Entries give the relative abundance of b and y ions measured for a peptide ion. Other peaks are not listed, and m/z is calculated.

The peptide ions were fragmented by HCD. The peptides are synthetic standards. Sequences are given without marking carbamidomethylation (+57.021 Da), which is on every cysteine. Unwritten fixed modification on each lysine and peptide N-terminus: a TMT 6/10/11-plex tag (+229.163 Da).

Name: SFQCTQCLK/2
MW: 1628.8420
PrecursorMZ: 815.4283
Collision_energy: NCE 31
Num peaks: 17
317.202 61 b1
376.276 100 y1
464.271 44 b2
489.360 38 y2
592.329 59 b3
649.390 58 y3
657.331 3 y8^2
752.360 35 b4
777.449 33 y4
853.408 27 b5
878.497 50 y5
981.466 37 b6
1038.527 60 y6
1141.497 44 b7
1166.586 39 y7
1254.581 35 b8
1313.654 36 y8

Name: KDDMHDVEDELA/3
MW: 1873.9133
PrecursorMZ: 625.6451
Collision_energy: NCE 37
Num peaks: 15
203.139 10 y2
294.218 1 b1^2
351.731 11 b2^2
409.245 55 b3^2
474.765 29 b4^2
543.294 21 b5^2
587.428 1 b1
600.808 100 b6^2
650.342 12 b7^2
702.455 3 b2
714.863 9 b8^2
772.377 28 b9^2
817.482 6 b3
836.898 5 b10^2
948.522 2 b4

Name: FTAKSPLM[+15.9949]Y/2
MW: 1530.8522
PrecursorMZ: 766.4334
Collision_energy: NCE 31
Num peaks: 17
329.117 9 y2
377.239 21 b1
453.794 18 b4^2
478.286 12 b2
497.310 32 b5^2
539.253 8 y4
545.837 3 b6^2
549.323 10 b3
602.379 100 b7^2
626.285 4 y5
675.896 58 b8^2
906.581 16 b4
983.543 9 y6
993.613 21 b5
1054.580 7 y7
1155.628 13 y8
1203.750 7 b7

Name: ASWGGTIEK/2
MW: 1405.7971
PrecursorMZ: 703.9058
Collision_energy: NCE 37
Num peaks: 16
301.207 95 b1
376.276 100 y1
388.239 90 b2
505.318 55 y2
574.319 30 b3
618.402 25 y3
631.340 20 b4
688.362 15 b5
719.450 15 y4
776.472 20 y5
789.409 40 b6
833.493 55 y6
902.493 20 b7
1019.572 20 y7
1031.536 20 b8
1106.604 30 y8

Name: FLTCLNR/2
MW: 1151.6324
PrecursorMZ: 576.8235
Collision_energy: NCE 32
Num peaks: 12
175.119 100 y1
289.162 8 y2
377.239 58 b1
402.246 7 y3
490.323 42 b2
562.277 13 y4
591.370 49 b3
663.324 32 y5
751.401 74 b4
776.408 56 y6
864.485 40 b5
978.528 39 b6

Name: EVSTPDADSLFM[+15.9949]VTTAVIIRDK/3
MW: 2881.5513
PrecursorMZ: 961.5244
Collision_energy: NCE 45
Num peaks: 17
359.213 100 b1
376.276 75 y1
458.281 50 b2
491.303 18 y2
522.342 15 y7^2
545.313 54 b3
572.866 9 y8^2
646.361 100 b4
858.441 45 b6
873.572 14 y5
929.478 10 b7
1043.677 12 y7
1044.505 30 b8
1131.537 32 b9
1144.725 19 y8
1245.773 24 y9
1344.841 16 y10

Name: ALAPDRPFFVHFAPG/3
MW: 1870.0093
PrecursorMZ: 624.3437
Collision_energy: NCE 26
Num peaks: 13
173.092 100 y2
244.129 14 y3
301.207 1 b1
427.258 3 b6^2
485.328 1 b3
528.257 1 y5
587.811 1 y10^2
622.853 3 b9^2
672.387 23 b10^2
697.408 2 b5
740.917 29 b11^2
814.451 22 b12^2
849.970 60 b13^2

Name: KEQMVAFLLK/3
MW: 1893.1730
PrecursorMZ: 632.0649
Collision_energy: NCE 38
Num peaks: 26
294.218 5 b1^2
358.739 27 b2^2
376.276 56 y1
422.768 62 b3^2
488.289 92 b4^2
489.360 61 y2
537.823 82 b5^2
573.341 100 b6^2
587.428 3 b1
602.444 34 y3
646.875 55 b7^2
703.418 21 b8^2
716.471 3 b2
749.512 26 y4
759.960 4 b9^2
820.549 27 y5
844.529 4 b3
919.618 7 y6
975.570 4 b4
1050.658 3 y7
1074.638 3 b5
1145.675 4 b6
1178.717 2 y8
1292.744 2 b7
1307.760 1 y9
1405.828 1 b8

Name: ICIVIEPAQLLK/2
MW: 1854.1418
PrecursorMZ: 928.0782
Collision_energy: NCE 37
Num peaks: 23
343.254 47 b1
376.276 61 y1
449.800 1 y6^2
489.360 35 y2
503.285 66 b2
602.444 23 y3
616.369 65 b3
715.437 87 b4
730.502 13 y4
801.540 7 y5
828.521 51 b5
898.592 100 y6
957.564 76 b6
1027.635 28 y7
1054.617 3 b7
1125.654 8 b8
1140.719 26 y8
1239.787 17 y9
1253.713 8 b9
1352.871 5 y10
1366.797 5 b10
1479.881 3 b11
1512.902 11 y11

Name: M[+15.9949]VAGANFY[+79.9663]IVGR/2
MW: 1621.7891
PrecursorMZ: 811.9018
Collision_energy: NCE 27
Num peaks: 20
175.119 72 y1
232.140 86 y2
331.209 35 y3
377.206 100 b1
444.293 20 y4
476.274 82 b2
547.311 79 b3
604.333 22 b4
675.370 27 b5
687.323 27 y5
789.413 43 b6
834.391 30 y6
936.481 26 b7
1019.471 17 y8
1076.492 74 y9
1147.530 80 y10
1179.511 28 b8
1246.598 57 y11
1292.595 19 b9
1391.663 35 b10

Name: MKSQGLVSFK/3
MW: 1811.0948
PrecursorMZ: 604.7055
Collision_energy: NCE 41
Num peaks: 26
359.738 10 b2^2
361.211 18 b1
376.276 53 y1
403.254 13 b3^2
411.768 8 y5^2
467.283 38 b4^2
495.794 100 b5^2
523.344 37 y2
552.336 69 b6^2
601.870 27 b7^2
610.376 84 y3
645.386 16 b8^2
709.445 44 y4
718.469 8 b2
718.920 2 b9^2
726.453 9 y9^2
805.501 6 b3
822.529 9 y5
879.550 23 y6
933.559 8 b4
990.581 23 b5
1007.609 6 y7
1094.641 11 y8
1103.665 14 b6
1202.733 6 b7
1289.765 4 b8